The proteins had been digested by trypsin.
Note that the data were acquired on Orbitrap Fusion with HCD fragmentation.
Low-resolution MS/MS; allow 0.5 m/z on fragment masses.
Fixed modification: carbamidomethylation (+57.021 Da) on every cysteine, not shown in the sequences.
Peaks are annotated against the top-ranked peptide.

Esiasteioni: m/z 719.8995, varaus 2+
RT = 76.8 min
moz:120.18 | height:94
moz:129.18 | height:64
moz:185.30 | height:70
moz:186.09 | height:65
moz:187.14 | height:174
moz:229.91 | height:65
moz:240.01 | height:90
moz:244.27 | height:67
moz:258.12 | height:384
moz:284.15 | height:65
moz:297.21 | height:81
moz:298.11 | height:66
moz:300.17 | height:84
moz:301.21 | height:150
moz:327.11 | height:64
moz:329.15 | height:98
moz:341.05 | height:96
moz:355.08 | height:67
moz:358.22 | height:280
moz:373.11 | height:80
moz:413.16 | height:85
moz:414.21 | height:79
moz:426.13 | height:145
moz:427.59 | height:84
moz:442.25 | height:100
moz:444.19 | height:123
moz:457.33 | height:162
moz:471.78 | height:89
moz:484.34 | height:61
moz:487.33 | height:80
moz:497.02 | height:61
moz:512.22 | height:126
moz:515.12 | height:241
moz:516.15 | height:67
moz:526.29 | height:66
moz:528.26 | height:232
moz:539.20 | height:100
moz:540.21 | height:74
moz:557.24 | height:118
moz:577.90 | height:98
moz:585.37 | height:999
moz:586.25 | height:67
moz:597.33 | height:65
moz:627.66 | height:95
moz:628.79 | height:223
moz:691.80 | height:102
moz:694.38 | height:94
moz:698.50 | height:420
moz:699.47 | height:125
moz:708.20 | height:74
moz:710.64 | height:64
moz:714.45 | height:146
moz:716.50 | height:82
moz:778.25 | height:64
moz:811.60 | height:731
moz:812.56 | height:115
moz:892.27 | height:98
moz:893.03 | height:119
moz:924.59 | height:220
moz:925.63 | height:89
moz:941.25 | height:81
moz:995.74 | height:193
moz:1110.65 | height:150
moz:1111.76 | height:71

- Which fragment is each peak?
  244.27 [y2], 301.21 [y3], 358.22 [y4], 457.33 [y5], 528.26 [y6], 585.37 [y7], 698.50 [y8], 811.60 [y9], 924.59 [y10], 995.74 [y11], 1110.65 [y12], 187.14 [b2], 258.12 [b3], 329.15 [b4], 444.19 [b5], 515.12 [b6], 129.18 [y1-H2O], 284.15 [y3-NH3], 426.13 [b5-H2O], 487.33 [a6], 516.15 [b6 isotope], 586.25 [y7 isotope], 699.47 [y8 isotope], 812.56 [y9 isotope], 925.63 [y10 isotope], 1111.76 [y12 isotope]

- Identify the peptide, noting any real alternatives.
  ADAADAILLGAVGGPK - 99%

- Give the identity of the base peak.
  m/z 585.37 represents y7, namely the last 7 residues (GAVGGPK), charge 1+.

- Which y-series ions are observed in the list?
  y2, y3, y4, y5, y6, y7, y8, y9, y10, y11 and y12.

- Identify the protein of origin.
  3-isopropylmalate dehydrogenase (leuB, A0AAX3WA53), residues 64 to 79.